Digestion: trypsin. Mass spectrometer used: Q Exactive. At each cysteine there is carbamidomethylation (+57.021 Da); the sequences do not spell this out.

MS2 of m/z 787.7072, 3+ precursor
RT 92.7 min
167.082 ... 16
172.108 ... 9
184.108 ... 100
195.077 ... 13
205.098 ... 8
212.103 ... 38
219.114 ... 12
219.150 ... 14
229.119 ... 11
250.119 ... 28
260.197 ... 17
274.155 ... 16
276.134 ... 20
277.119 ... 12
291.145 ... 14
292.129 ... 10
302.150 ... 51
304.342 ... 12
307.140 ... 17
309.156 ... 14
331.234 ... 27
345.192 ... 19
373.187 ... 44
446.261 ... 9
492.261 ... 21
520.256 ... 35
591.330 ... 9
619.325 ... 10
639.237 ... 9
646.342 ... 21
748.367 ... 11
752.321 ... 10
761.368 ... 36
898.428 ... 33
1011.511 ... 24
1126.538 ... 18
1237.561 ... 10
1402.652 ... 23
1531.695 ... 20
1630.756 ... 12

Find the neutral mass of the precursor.
Result 2360.100 Da; calc: (m/z − 1.00728) × 3.

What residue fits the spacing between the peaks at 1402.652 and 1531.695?
A gap of 129.043 fits glutamate (E), residue mass 129.043.

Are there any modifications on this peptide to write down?
No, none.

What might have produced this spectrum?
  NPPGFAFVEFEDLHDAEDAIK (confidence 99%)

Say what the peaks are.
a2 = 184.108, int PGF = 302.150, int PGFA = 373.187, b2 = 212.103, y7 = 761.368, int PGFAF = 520.256, y8 = 898.428, y3 = 331.234, y9 = 1011.511, y12 = 1402.652, y6 = 646.342, y13 = 1531.695, int GFA = 276.134, y10 = 1126.538, y2 = 260.197, b3 = 309.156, b3-18 = 291.145, b2-17 = 195.077, int FA = 219.114, int EF = 277.119, y14 = 1630.756, int VE = 229.119, int PGFAFV = 619.325, y11-18 = 1237.561, b3-17 = 292.129, y4 = 446.261, int GF = 205.098

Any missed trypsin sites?
It has none.

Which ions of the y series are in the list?
y2, y3, y4, y6, y7, y8, y9, y10, y12, y13 and y14.

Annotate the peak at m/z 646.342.
m/z 646.342, ion y6, the last 6 residues (AEDAIK), charge 1+.

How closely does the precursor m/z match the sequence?
Theoretical m/z 787.7060; mass error +1.6 ppm.